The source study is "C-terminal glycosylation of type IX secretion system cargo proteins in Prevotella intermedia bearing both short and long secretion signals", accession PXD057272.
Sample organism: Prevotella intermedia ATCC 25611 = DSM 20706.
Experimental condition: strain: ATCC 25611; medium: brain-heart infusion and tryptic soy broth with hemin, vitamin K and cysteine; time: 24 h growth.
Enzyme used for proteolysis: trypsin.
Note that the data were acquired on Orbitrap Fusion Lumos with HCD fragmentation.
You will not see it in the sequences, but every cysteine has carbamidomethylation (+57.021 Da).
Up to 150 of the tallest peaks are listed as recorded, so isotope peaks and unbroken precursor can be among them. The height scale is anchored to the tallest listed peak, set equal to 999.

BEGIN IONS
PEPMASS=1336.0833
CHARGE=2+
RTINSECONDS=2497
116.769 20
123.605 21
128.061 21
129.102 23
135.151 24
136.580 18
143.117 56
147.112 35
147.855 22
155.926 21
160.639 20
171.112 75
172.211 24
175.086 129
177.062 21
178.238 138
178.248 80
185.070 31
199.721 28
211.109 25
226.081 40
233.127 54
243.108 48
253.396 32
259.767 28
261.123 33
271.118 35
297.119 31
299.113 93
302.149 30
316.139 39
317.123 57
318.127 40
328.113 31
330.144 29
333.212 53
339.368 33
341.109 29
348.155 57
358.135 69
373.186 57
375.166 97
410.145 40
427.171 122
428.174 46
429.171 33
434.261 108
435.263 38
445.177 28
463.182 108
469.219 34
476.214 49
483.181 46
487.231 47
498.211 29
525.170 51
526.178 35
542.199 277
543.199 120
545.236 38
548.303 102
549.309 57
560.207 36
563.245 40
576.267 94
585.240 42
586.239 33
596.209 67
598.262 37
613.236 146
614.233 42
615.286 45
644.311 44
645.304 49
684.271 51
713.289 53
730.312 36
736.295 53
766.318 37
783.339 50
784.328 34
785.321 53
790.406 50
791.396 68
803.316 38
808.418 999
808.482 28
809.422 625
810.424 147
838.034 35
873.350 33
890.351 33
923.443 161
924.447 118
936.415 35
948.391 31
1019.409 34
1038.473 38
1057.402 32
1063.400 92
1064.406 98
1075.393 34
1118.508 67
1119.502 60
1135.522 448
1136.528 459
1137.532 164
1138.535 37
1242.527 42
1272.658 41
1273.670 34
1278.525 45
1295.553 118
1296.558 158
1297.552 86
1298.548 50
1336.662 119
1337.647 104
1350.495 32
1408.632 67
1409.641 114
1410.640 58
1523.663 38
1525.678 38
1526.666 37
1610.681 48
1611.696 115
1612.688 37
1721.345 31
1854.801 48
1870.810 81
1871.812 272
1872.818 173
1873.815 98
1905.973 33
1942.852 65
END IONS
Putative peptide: AVW(+15.99)NQDAPYSDLCPDDPYNTSVK
Certainty: very likely, 90%
Molecular formula: C116H167N29O42S | Intensity explained: 56% | Cleavages seen: 18 of 22 | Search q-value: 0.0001
Annotation: y1-18 (129.102), a2 (143.117), y1 (147.112), b2 (171.112), internal PDD (328.113), internal PYS-18 (330.144), y3 (333.212), internal PYS (348.155), internal NQD (358.135), b3 (373.186), internal PYN (375.166), internal NQDA (429.171), y4 (434.261), y4 M+1 (435.263), internal PYSD (463.182), b4-18 (469.219), internal PYNT (476.214), b4 (487.231), y5 (548.303), y5 M+1 (549.309), internal W(+15.99)NQD (560.207), internal PYNTS (563.245), internal PYSDL (576.267), b5-17 (598.262), b5 (615.286), b6-17 (713.289), b6 (730.312), internal PYSDLC (736.295), b7-18 (783.339), b7-17 (784.328), y7-18 (790.406), y7-17 (791.396), y7 (808.418), y7 M+1 (809.422), y7 M+2 (810.424), y8 (923.443), y8 M+1 (924.447), y9 (1038.473), y10 (1135.522), y10 M+1 (1136.528), y10 M+2 (1137.532), y10 M+3 (1138.535), y11-17 (1278.525), y11 (1295.553), y11 M+1 (1296.558), y11 M+2 (1297.552), y11 M+3 (1298.548), y12 (1408.632), y12 M+1 (1409.641), y12 M+2 (1410.640), y13 (1523.663), y14 (1610.681), y16 (1870.810)